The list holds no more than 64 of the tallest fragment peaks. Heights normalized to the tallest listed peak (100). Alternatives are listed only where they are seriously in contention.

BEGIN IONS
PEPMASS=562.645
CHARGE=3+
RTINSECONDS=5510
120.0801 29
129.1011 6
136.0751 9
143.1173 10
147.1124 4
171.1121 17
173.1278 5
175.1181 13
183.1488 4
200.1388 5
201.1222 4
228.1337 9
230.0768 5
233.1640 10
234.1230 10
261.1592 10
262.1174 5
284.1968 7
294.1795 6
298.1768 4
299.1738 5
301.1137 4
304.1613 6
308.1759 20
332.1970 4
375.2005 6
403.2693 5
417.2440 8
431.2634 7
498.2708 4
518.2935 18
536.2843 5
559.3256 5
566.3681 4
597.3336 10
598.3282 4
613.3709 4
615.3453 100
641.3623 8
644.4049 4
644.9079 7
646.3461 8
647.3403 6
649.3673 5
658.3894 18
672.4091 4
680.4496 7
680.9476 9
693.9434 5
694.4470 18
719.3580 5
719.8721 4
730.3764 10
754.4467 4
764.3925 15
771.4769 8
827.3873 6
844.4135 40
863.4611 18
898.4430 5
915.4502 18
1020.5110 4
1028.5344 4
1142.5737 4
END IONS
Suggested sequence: VALFLNLANDPTIER
Confidence in the match: 99%
Modified residues: none | Calculated monoisotopic mass: 1684.9148 Da | Bond coverage: 13 of 14 | Protein match: Vacuolar proton pump subunit B (TGME49_219800, A0A125YPJ1) | Organism: Toxoplasma gondii
Interpreted peaks: 120.0801 (immonium F) | 143.1173 (a2) | 171.1121 (b2) | 175.1181 (y1) | 200.1388 (int(LN-CO)) | 228.1337 (int(LN)) | 230.0768 (int(ND)) | 233.1640 (int(LF-CO)) | 261.1592 (int(LF)) | 284.1968 (b3) | 299.1738 (y5-H2O(2+)) | 301.1137 (int(AND)) | 304.1613 (y2) | 308.1759 (y5(2+)) | 332.1970 (int(ALF)) | 375.2005 (int(FLN)) | 403.2693 (a4) | 417.2440 (y3) | 431.2634 (b4) | 518.2935 (y4) | 597.3336 (y5-H2O) | 615.3453 (y5) | 641.3623 (b6-NH3) | 658.3894 (b6) | 730.3764 (y6) | 754.4467 (b7-NH3) | 771.4769 (b7) | 827.3873 (y7-NH3) | 844.4135 (y7) | 915.4502 (y8) | 1028.5344 (y9) | 1142.5737 (y10)

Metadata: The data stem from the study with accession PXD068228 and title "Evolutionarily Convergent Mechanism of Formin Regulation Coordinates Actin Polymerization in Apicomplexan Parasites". The biological source of the sample is Toxoplasma gondii ME49. Sample conditions: strain: ME49; extract: in-gel tryptic digest. enzyme=trypsin. Instrument of acquisition: Orbitrap Eclipse.